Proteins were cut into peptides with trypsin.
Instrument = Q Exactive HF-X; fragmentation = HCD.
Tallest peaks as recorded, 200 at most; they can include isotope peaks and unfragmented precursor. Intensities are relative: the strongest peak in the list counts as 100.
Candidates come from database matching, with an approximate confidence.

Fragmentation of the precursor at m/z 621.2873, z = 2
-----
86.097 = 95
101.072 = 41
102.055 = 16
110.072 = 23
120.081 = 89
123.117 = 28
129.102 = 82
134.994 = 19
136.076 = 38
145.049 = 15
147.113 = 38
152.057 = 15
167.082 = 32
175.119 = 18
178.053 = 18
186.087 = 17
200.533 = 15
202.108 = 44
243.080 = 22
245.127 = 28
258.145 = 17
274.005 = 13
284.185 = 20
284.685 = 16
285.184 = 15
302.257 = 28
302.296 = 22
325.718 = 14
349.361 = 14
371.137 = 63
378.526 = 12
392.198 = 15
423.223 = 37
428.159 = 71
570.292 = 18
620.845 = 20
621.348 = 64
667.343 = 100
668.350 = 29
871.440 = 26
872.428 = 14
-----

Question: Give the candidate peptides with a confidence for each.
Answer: [-17.0265]-QMQGFPFFEK
How sure: very strong, 99%
Lower-ranked matches: none in contention

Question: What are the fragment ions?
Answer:
147.113  y1
423.223  y3
570.292  y4
667.343  y5
871.440  y7
243.080  b2
371.137  b3
428.159  b4
129.102  y1-H2O
258.145  y2-H2O
186.087  internal-QG
245.127  internal-FP
392.198  internal-FPF
101.072  Q immonium
102.055  E immonium
120.081  F immonium
668.350  y5 iso1